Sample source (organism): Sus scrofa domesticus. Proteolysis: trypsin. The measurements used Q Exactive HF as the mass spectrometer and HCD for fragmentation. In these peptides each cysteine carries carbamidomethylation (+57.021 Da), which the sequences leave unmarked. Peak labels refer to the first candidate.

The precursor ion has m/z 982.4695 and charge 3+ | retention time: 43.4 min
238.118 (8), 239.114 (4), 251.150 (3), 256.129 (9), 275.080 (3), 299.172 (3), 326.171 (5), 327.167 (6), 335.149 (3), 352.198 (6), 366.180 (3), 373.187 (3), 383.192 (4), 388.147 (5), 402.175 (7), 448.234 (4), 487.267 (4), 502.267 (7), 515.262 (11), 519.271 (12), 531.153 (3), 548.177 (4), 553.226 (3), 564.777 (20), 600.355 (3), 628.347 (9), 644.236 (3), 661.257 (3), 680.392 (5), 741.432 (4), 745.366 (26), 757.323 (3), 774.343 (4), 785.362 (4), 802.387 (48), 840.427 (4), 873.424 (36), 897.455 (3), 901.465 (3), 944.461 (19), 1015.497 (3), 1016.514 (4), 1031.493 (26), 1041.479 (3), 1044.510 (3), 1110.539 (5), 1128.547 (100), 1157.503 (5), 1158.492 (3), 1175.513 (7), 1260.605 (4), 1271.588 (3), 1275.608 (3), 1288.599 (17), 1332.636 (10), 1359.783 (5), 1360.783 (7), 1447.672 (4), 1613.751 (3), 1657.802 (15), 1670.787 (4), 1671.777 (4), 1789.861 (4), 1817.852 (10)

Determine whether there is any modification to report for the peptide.
No, nothing to report.

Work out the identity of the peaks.
y11 = 1128.547, y7 = 802.387, y8 = 873.424, y10 = 1031.493, y6 = 745.366, y11 2+ = 564.777, y9 = 944.461, b11 = 1288.599, y16 = 1657.802, y4 = 519.271, int(LYTH) = 515.262, y13 = 1332.636, b16 = 1817.852, int(PSA) = 256.129, int(PSA-H2O) = 238.118, b10 = 1175.513, int(YTH) = 402.175, int(THL) = 352.198, int(PSAA) = 327.167, int(PLD) = 326.171, y11-H2O = 1110.539, b4 = 388.147, b10-H2O = 1157.503, a16 = 1789.861, b15 isotope = 1671.777, b5 = 548.177, a11 = 1260.605, y7-NH3 = 785.362, y3 = 448.234, y14 = 1447.672, int(TH) = 239.114, int(PLDG) = 383.192, b15 = 1670.787, b7 = 774.343, b14 = 1613.751, y2 = 335.149, b6 = 661.257, b10-NH3 = 1158.492, int(HL) = 251.150, b7-NH3 = 757.323, b6-NH3 = 644.236, y6 2+ = 373.187, int(NC) = 275.080, b5-NH3 = 531.153, y12 = 1275.608

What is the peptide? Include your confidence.
SGENCLLYTHLPLDGFPSAAGPEALCR 0.99

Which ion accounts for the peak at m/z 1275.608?
mz=1275.608; ion=y12; description=the last 12 residues (FPSAAGPEALCR), charge 1+

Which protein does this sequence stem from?
Laminin subunit alpha-5 (A0A480YRQ6), residues 1037 to 1063; the same sequence is also encoded elsewhere (other genes: 16).

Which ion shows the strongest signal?
That's y11 at m/z 1128.547, in other words the last 11 residues (PSAAGPEALCR), charge 1+.